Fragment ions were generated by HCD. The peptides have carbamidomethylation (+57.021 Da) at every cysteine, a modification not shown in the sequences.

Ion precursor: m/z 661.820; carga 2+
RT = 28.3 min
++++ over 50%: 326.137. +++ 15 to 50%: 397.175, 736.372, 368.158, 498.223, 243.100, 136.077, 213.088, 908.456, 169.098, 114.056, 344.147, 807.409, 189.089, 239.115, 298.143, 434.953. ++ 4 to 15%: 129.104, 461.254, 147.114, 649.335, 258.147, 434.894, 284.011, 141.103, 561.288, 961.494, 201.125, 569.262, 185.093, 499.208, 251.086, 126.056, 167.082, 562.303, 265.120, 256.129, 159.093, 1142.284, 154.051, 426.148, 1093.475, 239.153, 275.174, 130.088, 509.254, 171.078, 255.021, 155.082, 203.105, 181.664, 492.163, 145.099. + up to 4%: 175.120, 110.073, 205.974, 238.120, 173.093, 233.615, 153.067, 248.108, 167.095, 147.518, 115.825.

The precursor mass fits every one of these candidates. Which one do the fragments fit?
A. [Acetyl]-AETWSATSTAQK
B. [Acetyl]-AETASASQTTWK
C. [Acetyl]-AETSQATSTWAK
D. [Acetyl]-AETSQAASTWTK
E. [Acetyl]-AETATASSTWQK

E fits best.

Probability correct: 0.99
Peak identities: b1 = 114.056 | y1-H2O = 129.104 | y1-NH3 = 130.088 | TA-CO internal = 145.099 | y1 = 147.114 | TA-H2O internal = 155.082 | imm. W = 159.093 | ST-H2O internal = 171.078 | TA internal = 173.093 | ST internal = 189.089 | b2 = 243.100 | y2-NH3 = 258.147 | y2 = 275.174 | b3-H2O = 326.137 | b3 = 344.147 | b4-H2O = 397.175 | y3 = 461.254 | b5-H2O = 498.223 | y4 = 562.303 | b6-H2O = 569.262 | y5 = 649.335 | y6 = 736.372 | y7 = 807.409 | y8 = 908.456